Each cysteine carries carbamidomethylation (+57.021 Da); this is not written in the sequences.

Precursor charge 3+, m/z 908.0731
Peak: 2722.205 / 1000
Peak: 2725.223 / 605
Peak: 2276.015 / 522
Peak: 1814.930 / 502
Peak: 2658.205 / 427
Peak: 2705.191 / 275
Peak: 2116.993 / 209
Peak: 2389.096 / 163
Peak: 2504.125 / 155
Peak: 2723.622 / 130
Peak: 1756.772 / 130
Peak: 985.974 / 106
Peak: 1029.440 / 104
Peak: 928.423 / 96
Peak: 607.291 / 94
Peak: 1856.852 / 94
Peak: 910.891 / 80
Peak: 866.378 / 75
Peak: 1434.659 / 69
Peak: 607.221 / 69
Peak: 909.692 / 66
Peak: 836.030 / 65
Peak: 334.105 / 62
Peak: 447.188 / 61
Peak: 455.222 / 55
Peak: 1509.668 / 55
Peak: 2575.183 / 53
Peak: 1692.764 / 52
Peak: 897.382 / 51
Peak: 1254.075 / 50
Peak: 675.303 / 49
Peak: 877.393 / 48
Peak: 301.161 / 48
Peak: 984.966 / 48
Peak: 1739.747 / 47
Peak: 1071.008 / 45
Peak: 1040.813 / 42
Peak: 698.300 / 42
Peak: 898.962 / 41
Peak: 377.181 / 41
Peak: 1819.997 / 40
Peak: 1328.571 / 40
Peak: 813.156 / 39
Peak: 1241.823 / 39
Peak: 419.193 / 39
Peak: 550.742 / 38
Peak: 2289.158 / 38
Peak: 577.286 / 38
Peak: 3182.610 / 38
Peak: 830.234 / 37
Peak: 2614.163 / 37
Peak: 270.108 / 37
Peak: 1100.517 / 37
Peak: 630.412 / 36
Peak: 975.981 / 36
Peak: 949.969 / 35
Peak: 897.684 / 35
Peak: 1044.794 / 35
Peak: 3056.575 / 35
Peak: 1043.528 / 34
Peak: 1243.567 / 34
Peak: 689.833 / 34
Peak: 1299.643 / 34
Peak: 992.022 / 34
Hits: {"M[Oxidation]ADLCFLVQHYDLAYSCYHTAK": "99%"}
Modified residues: oxidation on M1; Mass error: -1.9 ppm; Share of listed intensity explained: 44%; Cleavages seen: 13 of 21; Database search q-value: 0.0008; From protein: Trafficking protein particle complex 8 (Trappc8, A0A286YCX6); Precursor neutral mass: 2721.197 Da; Residues the ladder does not order: Q9-Y11, S16-K22
Fragment ions:
Peak: 2722.205 / 1000 (prec)
Peak: 2725.223 / 605 (unassigned)
Peak: 2276.015 / 522 (y18)
Peak: 1814.930 / 502 (unassigned)
Peak: 2658.205 / 427 (unassigned)
Peak: 2705.191 / 275 (unassigned)
Peak: 2116.993 / 209 (unassigned)
Peak: 2389.096 / 163 (y19)
Peak: 2504.125 / 155 (y20)
Peak: 2723.622 / 130 (unassigned)
Peak: 1756.772 / 130 (y14)
Peak: 985.974 / 106 (unassigned)
Peak: 1029.440 / 104 (y8)
Peak: 928.423 / 96 (y15++)
Peak: 607.291 / 94 (y10++)
Peak: 1856.852 / 94 (b15)
Peak: 910.891 / 80 (unassigned)
Peak: 866.378 / 75 (y7)
Peak: 1434.659 / 69 (unassigned)
Peak: 607.221 / 69 (b5)
Peak: 909.692 / 66 (unassigned)
Peak: 836.030 / 65 (unassigned)
Peak: 334.105 / 62 (b3)
Peak: 447.188 / 61 (b4)
Peak: 455.222 / 55 (unassigned)
Peak: 1509.668 / 55 (unassigned)
Peak: 2575.183 / 53 (y21)
Peak: 1692.764 / 52 (unassigned)
Peak: 897.382 / 51 (unassigned)
Peak: 1254.075 / 50 (unassigned)
Peak: 675.303 / 49 (unassigned)
Peak: 877.393 / 48 (unassigned)
Peak: 301.161 / 48 (y5-H2O++)
Peak: 984.966 / 48 (y16++)
Peak: 1739.747 / 47 (y14-NH3)
Peak: 1071.008 / 45 (unassigned)
Peak: 1040.813 / 42 (unassigned)
Peak: 698.300 / 42 (unassigned)
Peak: 898.962 / 41 (unassigned)
Peak: 377.181 / 41 (unassigned)
Peak: 1819.997 / 40 (unassigned)
Peak: 1328.571 / 40 (y11)
Peak: 813.156 / 39 (unassigned)
Peak: 1241.823 / 39 (unassigned)
Peak: 419.193 / 39 (a4)
Peak: 550.742 / 38 (y9++)
Peak: 2289.158 / 38 (unassigned)
Peak: 577.286 / 38 (unassigned)
Peak: 3182.610 / 38 (unassigned)
Peak: 830.234 / 37 (unassigned)
Peak: 2614.163 / 37 (unassigned)
Peak: 270.108 / 37 (b3-CH4SO)
Peak: 1100.517 / 37 (unassigned)
Peak: 630.412 / 36 (unassigned)
Peak: 975.981 / 36 (unassigned)
Peak: 949.969 / 35 (unassigned)
Peak: 897.684 / 35 (unassigned)
Peak: 1044.794 / 35 (unassigned)
Peak: 3056.575 / 35 (unassigned)
Peak: 1043.528 / 34 (unassigned)
Peak: 1243.567 / 34 (y20-H2O++)
Peak: 689.833 / 34 (unassigned)
Peak: 1299.643 / 34 (unassigned)
Peak: 992.022 / 34 (unassigned)

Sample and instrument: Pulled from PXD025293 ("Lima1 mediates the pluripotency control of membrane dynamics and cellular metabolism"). The sample comes from Mus musculus. Sample conditions: treatment: proximity-dependent biotinylation of Lima1 interactors; extract: anti-biotin antibody enrichment of biotinylated peptides. The peptides result from digestion with trypsin. The instrument in this experiment was timsTOF Pro. Note that fragments of known charge are reported as if singly charged.